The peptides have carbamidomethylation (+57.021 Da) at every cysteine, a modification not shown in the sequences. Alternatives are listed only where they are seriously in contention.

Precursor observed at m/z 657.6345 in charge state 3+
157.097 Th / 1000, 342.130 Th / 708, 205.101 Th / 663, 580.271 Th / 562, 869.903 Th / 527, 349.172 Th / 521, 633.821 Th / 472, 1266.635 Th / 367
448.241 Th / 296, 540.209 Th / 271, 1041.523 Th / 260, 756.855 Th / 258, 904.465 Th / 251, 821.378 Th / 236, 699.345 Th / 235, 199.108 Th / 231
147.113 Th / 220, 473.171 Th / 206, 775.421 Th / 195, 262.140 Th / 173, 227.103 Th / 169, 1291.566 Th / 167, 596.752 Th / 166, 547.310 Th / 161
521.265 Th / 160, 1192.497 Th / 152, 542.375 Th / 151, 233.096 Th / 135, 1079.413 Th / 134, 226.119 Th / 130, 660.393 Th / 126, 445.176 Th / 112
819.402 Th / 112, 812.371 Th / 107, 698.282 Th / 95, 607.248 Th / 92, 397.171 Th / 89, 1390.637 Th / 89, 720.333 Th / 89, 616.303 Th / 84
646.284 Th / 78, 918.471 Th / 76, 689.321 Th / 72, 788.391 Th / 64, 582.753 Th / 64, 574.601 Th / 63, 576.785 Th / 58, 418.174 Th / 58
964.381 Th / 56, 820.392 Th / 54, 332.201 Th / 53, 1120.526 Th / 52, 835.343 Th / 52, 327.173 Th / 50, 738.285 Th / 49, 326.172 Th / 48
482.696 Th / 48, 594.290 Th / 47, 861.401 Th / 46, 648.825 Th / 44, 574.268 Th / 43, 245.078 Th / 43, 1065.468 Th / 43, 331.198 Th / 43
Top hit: TMPEDMPQHEDIVVSDK
P(correct): 99%
Modified residues: none | Chemical formula: C82H131N21O31S2 | Error: +2.8 ppm | Matched intensity: 67% | Cleavages seen: 14 of 16 | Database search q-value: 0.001 | Taxon: Segatella baroniae | Peptide ends: one end was not made by the enzyme | Residues whose order the peaks leave open: T1-M2, P7-Q8
Peak annotations:
mz,ion
147.113,y1
199.108,internal-PE-CO
205.101,a2
226.119,internal-PQ
227.103,internal-PE
233.096,b2
245.078,internal-ED
262.140,y2
342.130,internal-PED
349.172,y3
448.241,y4
473.171,internal-MPED
521.265,y9²⁺
547.310,y5
576.785,y10-NH3²⁺
580.271,y15³⁺
607.248,internal-PQHED
633.821,y11²⁺
660.393,y6
698.282,internal-PEDMPQ
699.345,y12²⁺
720.333,internal-PQHEDI
756.855,y13²⁺
775.421,y7
812.371,y14-H2O²⁺
821.378,y14²⁺
869.903,y15²⁺
904.465,y8
1041.523,y9
1266.635,y11

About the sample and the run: Sample origin: Segatella baroniae B14. The sample: strain: B14; material: cells; medium: M2-B. The sample was digested using trypsin. Fragmentation: HCD; instrument: Q Exactive HF.